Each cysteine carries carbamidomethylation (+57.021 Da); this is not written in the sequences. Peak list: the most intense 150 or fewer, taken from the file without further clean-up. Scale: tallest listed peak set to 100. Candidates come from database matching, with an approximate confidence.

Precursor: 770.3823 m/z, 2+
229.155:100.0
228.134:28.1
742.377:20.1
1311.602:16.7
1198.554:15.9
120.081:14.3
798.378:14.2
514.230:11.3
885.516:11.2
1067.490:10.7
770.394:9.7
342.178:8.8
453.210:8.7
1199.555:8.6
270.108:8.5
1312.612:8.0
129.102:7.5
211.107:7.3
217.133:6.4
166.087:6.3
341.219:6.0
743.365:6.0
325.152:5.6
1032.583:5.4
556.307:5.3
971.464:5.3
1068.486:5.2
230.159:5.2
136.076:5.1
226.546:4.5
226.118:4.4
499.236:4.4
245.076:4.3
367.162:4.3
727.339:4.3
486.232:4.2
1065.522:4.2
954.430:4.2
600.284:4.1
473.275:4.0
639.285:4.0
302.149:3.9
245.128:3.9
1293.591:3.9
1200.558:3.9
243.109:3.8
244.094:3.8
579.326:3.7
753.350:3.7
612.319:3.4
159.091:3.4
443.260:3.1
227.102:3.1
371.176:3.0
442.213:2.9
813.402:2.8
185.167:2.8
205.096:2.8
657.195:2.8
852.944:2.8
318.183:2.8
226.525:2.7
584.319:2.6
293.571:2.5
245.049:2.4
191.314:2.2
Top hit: [Gln->pyro-Glu]-QMKQIDAPGDPFPL
Posterior probability: 99%
Modified residues: cyclisation to pyroglutamate on the N-terminus
Error: +4.0 ppm
Source protein: Pre-rRNA-processing protein TSR1 homolog (TSR1, Q2NL82)
Residues: 298-311
Organism: Homo sapiens
Labelled peaks: y2 at 229.155, y7 at 742.377, b12 at 1311.602, immonium F at 120.081, b7 at 798.378, PGDPF internal at 514.230, b10 at 1067.490, PGD internal at 270.108, b12 13C at 1312.612, PF-CO internal at 217.133, b10 13C at 1068.486, y2 13C at 230.159, APG internal at 226.118, b4 at 499.236, PGDP internal at 367.162, b6 at 727.339, y4 at 473.275, PF internal at 245.128, b12-H2O at 1293.591, b5 at 612.319, b3 at 371.176, y8 at 813.402, a5 at 584.319
Likely co-fragmented peptide: VQLPFMEDLRQY (2+, m/z 769.89): b2 at 228.134, b3 at 341.219, y4 at 579.326, y7 at 954.430, y9 at 1198.554

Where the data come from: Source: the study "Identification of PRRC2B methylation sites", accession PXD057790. Derived from Homo sapiens. Sample details: strain: HEK 293T; extract: chymotrypsin digest. Proteins were digested with chymotrypsin. Acquisition: HCD on Q Exactive.